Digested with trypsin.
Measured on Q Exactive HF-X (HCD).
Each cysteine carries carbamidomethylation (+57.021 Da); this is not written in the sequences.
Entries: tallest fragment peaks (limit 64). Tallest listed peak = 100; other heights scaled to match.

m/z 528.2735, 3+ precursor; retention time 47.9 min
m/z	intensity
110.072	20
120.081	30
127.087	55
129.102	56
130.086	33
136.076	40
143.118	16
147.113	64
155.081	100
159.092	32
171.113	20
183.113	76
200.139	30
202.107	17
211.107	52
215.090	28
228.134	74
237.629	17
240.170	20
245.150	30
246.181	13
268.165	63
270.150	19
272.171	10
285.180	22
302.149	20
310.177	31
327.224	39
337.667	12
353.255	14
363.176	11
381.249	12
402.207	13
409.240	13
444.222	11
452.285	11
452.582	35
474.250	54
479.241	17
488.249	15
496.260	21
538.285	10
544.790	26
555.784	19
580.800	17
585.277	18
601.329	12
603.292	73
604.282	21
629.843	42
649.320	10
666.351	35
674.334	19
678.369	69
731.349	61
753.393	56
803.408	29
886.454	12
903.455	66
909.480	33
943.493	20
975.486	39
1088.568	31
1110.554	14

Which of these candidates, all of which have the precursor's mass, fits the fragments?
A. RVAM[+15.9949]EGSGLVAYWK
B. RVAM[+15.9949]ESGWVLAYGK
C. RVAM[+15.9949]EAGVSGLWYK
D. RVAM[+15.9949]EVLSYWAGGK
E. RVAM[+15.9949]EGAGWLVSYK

Which one? C, RVAM[+15.9949]EAGVSGLWYK.

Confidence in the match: 0.99
Annotation: 120.081 is b2-NH3^2 | 129.102 is y1-H2O | 130.086 is y1-NH3 | 136.076 is imm. Y | 147.113 is y1 | 159.092 is imm. W | 237.629 is b4^2 | 302.149 is b5^2 | 310.177 is y2 | 337.667 is b6^2 | 444.222 is internal-SGLW | 474.250 is b4 | 496.260 is y3 | 585.277 is b5-H2O | 603.292 is b5 | 666.351 is y5 | 674.334 is b6 | 731.349 is b7 | 753.393 is y6 | 909.480 is y8
Likely co-fragmented peptide: LNPGILATHQEYVK [z=3] - 228.134 is b2 | 246.181 is y2 | 538.285 is y4 | 803.408 is y6 | 975.486 is y8 | 1088.568 is y9